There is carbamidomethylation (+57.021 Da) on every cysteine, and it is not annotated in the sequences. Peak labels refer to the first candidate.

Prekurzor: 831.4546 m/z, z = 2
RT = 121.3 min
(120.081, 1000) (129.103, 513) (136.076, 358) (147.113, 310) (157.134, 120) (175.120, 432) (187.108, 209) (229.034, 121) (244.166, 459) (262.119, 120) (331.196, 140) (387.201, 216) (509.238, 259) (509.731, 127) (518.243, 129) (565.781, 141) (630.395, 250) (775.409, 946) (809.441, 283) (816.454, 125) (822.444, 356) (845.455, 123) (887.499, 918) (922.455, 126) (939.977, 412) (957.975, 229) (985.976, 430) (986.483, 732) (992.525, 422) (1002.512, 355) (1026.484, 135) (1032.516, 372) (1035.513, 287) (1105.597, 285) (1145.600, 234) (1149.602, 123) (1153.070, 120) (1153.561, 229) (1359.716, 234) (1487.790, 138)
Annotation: 175.120 y1 +R, 630.395 y5, 816.454 y7 +GE, 887.499 y8 +A, 1002.512 y9 +D, 1149.602 y10 +F, 187.108 b2 +SV, 775.409 b7, 1032.516 b10 +AGE, 1145.600 b11 +L, 1359.716 b13 +IT, 1487.790 b14 +Q, 387.201 y3-NH3, 822.444 parent-H2O++, 120.081 immonium F
Top candidate: SVVARFDAGELITQR [0.99]
PTMs: none; Chemical formula: C72H120N22O23; Calculated mass: 1660.8897 Da; Error: +3.0 ppm; Bond coverage: 9 of 14; Precursor neutral mass: 1660.895 Da; Order taken from the database: S1-V2, V3-R5, G9-E10, I12-T13

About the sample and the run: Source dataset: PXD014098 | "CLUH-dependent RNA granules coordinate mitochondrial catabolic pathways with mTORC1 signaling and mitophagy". The sample material stems from Mus musculus. Conditions of this sample: material: primary hepatocytes; genotype: liver-specific Cluh knockout. Digestion of the proteins employed trypsin. Instrument = Q Exactive; fragmentation = HCD.